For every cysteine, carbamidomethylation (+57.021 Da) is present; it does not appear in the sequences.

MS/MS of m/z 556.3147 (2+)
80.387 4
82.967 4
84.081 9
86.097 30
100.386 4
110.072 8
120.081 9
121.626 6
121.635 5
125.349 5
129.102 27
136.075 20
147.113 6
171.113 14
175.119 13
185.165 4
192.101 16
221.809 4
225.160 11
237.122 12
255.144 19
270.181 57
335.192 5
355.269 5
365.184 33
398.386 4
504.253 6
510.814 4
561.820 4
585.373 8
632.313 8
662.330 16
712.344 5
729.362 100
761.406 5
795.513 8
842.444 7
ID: LGVIPGAGGSQR
Certainty: confident, 99%
PTMs: none
Calculated mass: 1110.6146 Da
Precursor mass error: +0.3 ppm
Bond coverage: 6 of 11
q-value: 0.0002
Protein: Probable enoyl-CoA hydratase, mitochondrial (ASPBRDRAFT_204082, A0A1L9UXR2)
Species: Aspergillus brasiliensis
Observed mass: 1110.615 Da
Assigned peaks:
* 86.10 = immonium L/I
* 171.11 = b2
* 175.12 = y1
* 270.18 = b3
* 365.18 = y8^2+
* 504.25 = y5
* 632.31 = y7
* 712.34 = y8-NH3
* 729.36 = y8
* 842.44 = y9

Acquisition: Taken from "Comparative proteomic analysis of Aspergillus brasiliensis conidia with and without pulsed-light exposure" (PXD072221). Organism: Aspergillus brasiliensis CBS 101740. Digestion: trypsin. Run on Q Exactive HF.